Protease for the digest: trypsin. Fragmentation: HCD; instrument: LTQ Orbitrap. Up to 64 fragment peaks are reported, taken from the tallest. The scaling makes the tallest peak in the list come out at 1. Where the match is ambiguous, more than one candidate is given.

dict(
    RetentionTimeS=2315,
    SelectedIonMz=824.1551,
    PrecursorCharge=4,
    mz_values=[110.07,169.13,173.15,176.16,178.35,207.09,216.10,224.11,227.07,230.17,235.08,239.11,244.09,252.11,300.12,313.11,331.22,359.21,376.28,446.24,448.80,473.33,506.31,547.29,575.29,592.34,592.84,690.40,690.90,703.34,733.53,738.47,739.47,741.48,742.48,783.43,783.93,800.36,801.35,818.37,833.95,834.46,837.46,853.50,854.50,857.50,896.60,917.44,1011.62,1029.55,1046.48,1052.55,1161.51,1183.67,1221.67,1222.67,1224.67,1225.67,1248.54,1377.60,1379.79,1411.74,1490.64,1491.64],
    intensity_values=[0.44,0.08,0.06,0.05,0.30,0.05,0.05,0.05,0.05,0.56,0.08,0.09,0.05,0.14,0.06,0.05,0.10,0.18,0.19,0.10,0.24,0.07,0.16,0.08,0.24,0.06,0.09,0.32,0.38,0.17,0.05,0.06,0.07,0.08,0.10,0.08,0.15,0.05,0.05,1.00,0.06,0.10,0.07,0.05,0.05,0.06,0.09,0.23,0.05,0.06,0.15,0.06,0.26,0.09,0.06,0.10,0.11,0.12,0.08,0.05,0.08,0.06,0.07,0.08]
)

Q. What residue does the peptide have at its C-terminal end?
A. Lysine (K).

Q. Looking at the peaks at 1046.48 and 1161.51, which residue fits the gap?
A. The residue matching the gap of 115.03 is aspartate (D), residue mass 115.03.

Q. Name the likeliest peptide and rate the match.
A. (tmt)-ESEQDVEDSQNHTGEPVGDDYK(tmt)K(tmt) - 0.99

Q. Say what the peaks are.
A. 110.07: imm H | 216.10: int SQ | 224.11: int NH-CO | 230.17: cleaved tag | 239.11: int HT | 244.09: int QD | 252.11: int NH | 331.22: a1 | 359.21: b1 | 376.28: y1 | 446.24: b2 | 448.80: y3++ | 506.31: y4++ | 547.29: a3 | 575.29: b3 | 592.34: y6++ | 690.40: y8++ | 690.90: y8++ isotope | 703.34: b4 | 733.53: y2 | 783.43: y10++ | 800.36: b5-H2O | 801.35: b5-NH3 | 818.37: b5 | 833.95: y11++ | 834.46: y11++ isotope | 896.60: y3 | 917.44: b6 | 1011.62: y4 | 1046.48: b7 | 1161.51: b8 | 1183.67: y6 | 1248.54: b9 | 1379.79: y8 | 1490.64: b11 | 1491.64: b11 isotope